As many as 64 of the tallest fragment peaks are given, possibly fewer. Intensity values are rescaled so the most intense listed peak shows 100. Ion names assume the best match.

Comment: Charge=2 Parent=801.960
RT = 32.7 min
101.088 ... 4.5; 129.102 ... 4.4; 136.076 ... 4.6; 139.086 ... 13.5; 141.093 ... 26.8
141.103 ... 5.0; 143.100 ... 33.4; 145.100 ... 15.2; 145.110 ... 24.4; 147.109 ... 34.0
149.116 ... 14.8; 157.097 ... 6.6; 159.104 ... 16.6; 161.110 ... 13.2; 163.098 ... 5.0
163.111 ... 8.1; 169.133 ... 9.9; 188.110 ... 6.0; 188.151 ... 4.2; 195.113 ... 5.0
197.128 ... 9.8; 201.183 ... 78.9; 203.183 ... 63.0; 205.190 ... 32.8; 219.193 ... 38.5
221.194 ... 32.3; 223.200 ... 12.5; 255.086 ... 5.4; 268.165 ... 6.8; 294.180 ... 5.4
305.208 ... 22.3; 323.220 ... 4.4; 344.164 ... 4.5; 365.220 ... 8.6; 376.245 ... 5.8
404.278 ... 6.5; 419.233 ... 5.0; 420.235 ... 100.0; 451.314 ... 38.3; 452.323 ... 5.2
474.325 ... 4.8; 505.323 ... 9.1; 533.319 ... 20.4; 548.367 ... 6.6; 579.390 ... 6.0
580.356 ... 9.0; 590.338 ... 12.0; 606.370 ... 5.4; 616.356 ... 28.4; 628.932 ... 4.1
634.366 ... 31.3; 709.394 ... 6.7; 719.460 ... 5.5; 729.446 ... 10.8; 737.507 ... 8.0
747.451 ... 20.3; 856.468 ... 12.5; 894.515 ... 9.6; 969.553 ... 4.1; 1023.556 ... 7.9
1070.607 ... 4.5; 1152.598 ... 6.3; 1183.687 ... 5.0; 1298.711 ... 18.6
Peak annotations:
451.314 y1 +K[iTRAQ8plex]
580.356 y2 +E
709.394 y3 +E
856.468 y4 +F
969.553 y5 +I
1070.607 y6 +T
1183.687 y7 +L
420.235 b1 +[iTRAQ8plex]-D
533.319 b2 +L
634.366 b3 +T
747.451 b4 +I
894.515 b5 +F
1023.556 b6 +E
1152.598 b7 +E
616.356 b3-H2O
729.446 b4-H2O
505.323 a2
606.370 a3
305.208 whole tag
Assignment: [iTRAQ8plex]-DLTIFEEK[iTRAQ8plex] (99%)
Modified residues: an iTRAQ 8-plex tag on the N-terminus and an iTRAQ 8-plex tag on K8 | Calculated monoisotopic mass: 1601.9126 Da | Backbone bonds with an ion: 7 of 7 | Taxon: Microcystis aeruginosa | Precursor neutral mass: 1601.905 Da | Termini: one end was not made by the enzyme

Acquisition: The sample was prepared from Microcystis aeruginosa. Sample conditions: strain: FACHB-905; material: cells; medium: BG-11 with varied phosphorus; time: 7 days; mixed conditions: phosphorus 5.4 mg/L (2 replicates), 0.054 mg/L (3 replicates), 0 mg/L (3 replicates); fraction: SCX fraction 7. The protein sample was treated with trypsin for digestion. MS2 spectra: HCD, acquired on Q Exactive HF.